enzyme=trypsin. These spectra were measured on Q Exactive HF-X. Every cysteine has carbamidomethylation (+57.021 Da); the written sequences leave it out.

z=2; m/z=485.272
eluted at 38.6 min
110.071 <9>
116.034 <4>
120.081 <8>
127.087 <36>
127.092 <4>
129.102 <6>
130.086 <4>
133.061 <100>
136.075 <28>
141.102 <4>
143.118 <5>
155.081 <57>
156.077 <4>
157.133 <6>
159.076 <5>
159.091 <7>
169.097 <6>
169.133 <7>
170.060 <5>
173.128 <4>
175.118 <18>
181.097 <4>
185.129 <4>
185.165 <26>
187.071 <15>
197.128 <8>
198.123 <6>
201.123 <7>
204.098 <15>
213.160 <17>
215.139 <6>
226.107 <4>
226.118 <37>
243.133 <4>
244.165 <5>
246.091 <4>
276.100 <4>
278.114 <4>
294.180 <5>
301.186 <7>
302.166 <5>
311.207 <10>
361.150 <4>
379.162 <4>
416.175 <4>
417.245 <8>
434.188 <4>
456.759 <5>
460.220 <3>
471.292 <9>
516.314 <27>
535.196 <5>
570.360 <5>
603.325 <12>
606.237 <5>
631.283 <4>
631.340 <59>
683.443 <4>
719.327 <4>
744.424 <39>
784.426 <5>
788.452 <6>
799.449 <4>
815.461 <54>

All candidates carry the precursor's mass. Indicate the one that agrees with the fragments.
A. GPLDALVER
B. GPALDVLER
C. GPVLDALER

Result: B, GPALDVLER. Per candidate, the matched b and y ions number 6 for A, 9 for B and 5 for C.

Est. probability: 0.99
Fragment assignments:
| m/z | ion |
|---|---|
| 631.340 | y(5) |
| 155.081 | b(2) |
| 815.461 | y(7) |
| 744.424 | y(6) |
| 226.118 | b(3) |
| 127.087 | a(2) |
| 516.314 | y(4) |
| 185.165 | internal-VL-CO |
| 175.118 | y(1) |
| 213.160 | internal-VL |
| 417.245 | y(3) |
| 169.097 | internal-PA |
| 157.133 | internal-AL-CO |
| 215.139 | internal-LE-CO |
| 198.123 | a(3) |
| 456.759 | y(8)++ |
| 185.129 | internal-AL |
| 243.133 | internal-LE |
| 141.102 | internal-PA-CO |